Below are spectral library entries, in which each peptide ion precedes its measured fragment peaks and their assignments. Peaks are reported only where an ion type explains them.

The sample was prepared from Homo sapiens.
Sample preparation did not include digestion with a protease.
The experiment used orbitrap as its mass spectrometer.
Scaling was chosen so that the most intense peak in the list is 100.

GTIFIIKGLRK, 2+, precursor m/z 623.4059
714.498(100) y6
974.650(100) y8
827.582(73) y7
601.414(58) y5
254.150(57) b3-H2O
473.319(45) y4
233.165(23) internal IF-CO
261.160(20) internal IF
1087.737(19) y9
419.229(19) b4
272.161(18) b3
129.102(17) y1-H2O
120.081(17) imm. F
1245.804(12) p
697.473(9) y6-NH3
957.622(8) y8-NH3
810.555(7) y7-NH3
391.234(7) a4
401.218(7) b4-H2O
584.387(7) y5-NH3
159.076(6) b2
456.295(6) y4-NH3
131.082(4) a2
242.186(4) internal IK
514.303(4) b5-H2O
303.214(4) y2
141.066(3) b2-H2O
504.318(3) a5
374.244(3) internal IFI
455.309(3) y4-H2O
143.118(3) internal GL-CO
171.113(2) internal GL
286.188(2) y2-NH3
244.166(2) a3
532.312(2) b5
416.299(2) y3
301.211(2) y5^2
Match probability: 99%

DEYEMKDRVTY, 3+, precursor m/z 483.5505
136.076(100) imm. Y
912.461(53) y7
217.082(35) a2
781.419(34) y6
653.324(32) y5
265.119(27) y2-H2O
182.081(26) y1
1041.503(24) y8
1023.487(23) y8-H2O
293.113(12) internal EY
538.299(11) y4
245.077(10) b2
283.129(9) y2
894.453(6) y7-H2O
531.271(4) internal MKDR
275.103(3) internal EY-H2O
260.143(3) internal MK
763.404(3) y6-H2O
Match probability: 99%

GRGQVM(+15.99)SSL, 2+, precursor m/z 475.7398
470.283(100) a5
498.278(93) b5
581.315(49) b6-CH4SO
399.210(43) b4
645.313(38) b6
132.102(32) y1
219.134(26) y2
714.335(16) b7-H2O
704.351(15) a7
732.345(11) b7
371.215(11) a4
819.379(10) b8
755.381(9) b8-CH4SO
201.124(9) y2-H2O
791.382(9) a8
481.250(7) b5-NH3
197.103(7) b2-NH3
801.366(6) b8-H2O
249.644(6) b5^2
323.160(5) b6^2
Match probability: 99%

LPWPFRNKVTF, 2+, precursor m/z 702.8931
1008.562(100) y8
1194.641(35) y9
159.092(29) imm. W
120.081(21) imm. F
256.145(20) internal PW-CO
183.149(18) a2
284.140(16) internal PW
211.144(15) b2
643.367(15) internal PFRNK
267.134(8) y2
742.436(8) internal PFRNKV
1291.695(7) y10
1039.582(7) b8
166.086(6) y1
911.508(6) y7
991.537(5) y8-NH3
201.123(3) internal VT
990.551(3) y8-H2O
173.128(2) internal VT-CO
401.229(2) internal PFR
764.442(2) y6
1176.632(2) y9-H2O
397.224(2) b3
Match probability: 99%

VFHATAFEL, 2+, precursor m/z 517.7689
120.081(100) imm. F
132.102(79) y1
384.203(62) b3
110.071(49) imm. H
609.314(48) b6-H2O
243.134(44) y2-H2O
627.325(44) b6
209.103(25) internal HA
538.277(25) b5-H2O
556.288(24) b5
455.240(24) b4
774.389(13) b7
285.135(13) internal FH
277.119(8) internal FE
599.330(8) a6
356.171(8) internal FHA
292.140(8) internal HAT-H2O
366.193(8) b3-H2O
381.187(7) internal HATA
457.219(7) internal FHAT
746.397(5) a7
310.152(5) internal HAT
427.245(4) a4
903.435(3) b8
181.109(3) internal HA-CO
257.140(3) internal FH-CO
528.290(3) a5
219.149(3) a2
756.378(2) b7-H2O
Match probability: 99%